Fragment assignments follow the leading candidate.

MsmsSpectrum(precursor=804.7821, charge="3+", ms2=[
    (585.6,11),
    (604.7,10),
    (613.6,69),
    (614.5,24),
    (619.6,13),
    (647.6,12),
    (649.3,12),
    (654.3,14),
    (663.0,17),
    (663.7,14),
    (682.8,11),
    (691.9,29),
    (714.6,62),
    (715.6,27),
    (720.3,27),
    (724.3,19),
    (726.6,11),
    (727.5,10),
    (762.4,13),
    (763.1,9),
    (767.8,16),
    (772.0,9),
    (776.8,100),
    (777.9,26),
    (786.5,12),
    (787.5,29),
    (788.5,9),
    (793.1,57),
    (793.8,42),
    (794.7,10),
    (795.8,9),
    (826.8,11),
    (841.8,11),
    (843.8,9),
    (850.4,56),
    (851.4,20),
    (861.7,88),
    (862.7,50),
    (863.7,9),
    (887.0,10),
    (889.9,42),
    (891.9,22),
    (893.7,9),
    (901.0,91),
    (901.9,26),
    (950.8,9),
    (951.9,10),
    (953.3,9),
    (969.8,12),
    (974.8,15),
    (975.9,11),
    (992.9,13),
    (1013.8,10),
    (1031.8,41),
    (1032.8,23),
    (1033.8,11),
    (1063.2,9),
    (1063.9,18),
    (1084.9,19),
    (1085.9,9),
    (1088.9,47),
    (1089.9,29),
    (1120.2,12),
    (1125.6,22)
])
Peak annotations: {"613.6": "y5", "714.6": "y6 +T", "861.7": "y7 +F", "974.8": "y8 +I", "1031.8": "y9 +G", "1088.9": "y10 +G", "720.3": "b15^2", "776.8": "b16^2 +I", "850.4": "b17^2 +F", "1013.8": "b20^2 or y9-H2O", "614.5": "y5 M+1", "715.6": "y6 M+1", "862.7": "y7 M+1", "975.9": "y8 M+1", "1032.8": "y9 M+1", "1089.9": "y10 M+1"}
Sequence: QVKPDMLVGLSGVGGIFTPEVLR - 90%
Mods: none | Theoretical neutral mass: 2411.3247 Da | Error: -0.1 ppm | Matched intensity: 45% | Backbone bonds with an ion: 6 of 22 | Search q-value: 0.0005 | Precursor neutral mass: 2411.324 Da

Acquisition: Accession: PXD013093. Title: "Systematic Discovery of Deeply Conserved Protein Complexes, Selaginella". The analysed material came from Selaginella moellendorffii. Conditions of this sample: run type: fraction series; material: green tissue; extract: native protein extract, size exclusion chromatography; fraction: SEC fraction 23. Protein digestion was performed with trypsin. Run on Orbitrap Fusion Lumos. Fragment tolerance: 0.5 m/z.